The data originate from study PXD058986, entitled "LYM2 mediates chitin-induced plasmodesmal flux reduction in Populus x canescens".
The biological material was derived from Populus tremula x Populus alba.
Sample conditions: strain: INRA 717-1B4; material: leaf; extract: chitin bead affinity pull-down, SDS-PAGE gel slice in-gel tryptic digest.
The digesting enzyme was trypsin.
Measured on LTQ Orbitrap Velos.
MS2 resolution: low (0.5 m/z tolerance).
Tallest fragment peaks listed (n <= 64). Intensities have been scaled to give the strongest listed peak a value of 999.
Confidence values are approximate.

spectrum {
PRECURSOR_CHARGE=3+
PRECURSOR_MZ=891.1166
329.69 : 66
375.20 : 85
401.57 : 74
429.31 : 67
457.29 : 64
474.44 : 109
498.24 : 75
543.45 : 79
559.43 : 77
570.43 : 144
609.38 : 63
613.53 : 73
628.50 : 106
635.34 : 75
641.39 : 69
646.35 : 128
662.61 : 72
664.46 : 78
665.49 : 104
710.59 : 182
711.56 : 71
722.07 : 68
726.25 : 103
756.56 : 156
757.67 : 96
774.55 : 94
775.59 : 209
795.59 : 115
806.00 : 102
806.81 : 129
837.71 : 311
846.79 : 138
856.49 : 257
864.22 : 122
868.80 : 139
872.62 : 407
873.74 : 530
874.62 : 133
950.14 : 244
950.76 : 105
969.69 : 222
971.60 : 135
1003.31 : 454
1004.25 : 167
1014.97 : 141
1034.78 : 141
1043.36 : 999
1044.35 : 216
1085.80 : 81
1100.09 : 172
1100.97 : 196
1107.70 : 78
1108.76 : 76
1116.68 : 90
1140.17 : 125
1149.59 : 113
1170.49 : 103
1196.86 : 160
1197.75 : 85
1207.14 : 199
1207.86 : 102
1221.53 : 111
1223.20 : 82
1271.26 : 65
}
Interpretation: IFNVLGEPVDDLGPVDTGTTSPIHR with a sodium ion in place of a proton (+21.982 Da); the site is not settled (40%)
Precursor neutral mass: 2670.328 Da
Peak labels: 1043.36 y20++; 950.14 y18++; 969.69 y9+ or b9+; 710.59 y6+; 756.56 b7-NH3+; 570.43 b5-NH3+; 1014.97 y19++; 868.80 y8+; 1221.53 b11+; 474.44 b4+; 726.25 y14++; 757.67 b7-NH3+ M+1; 375.20 b3+; 559.43 a5+; 711.56 y6+ M+1; 457.29 b4-NH3+; 609.38 y5+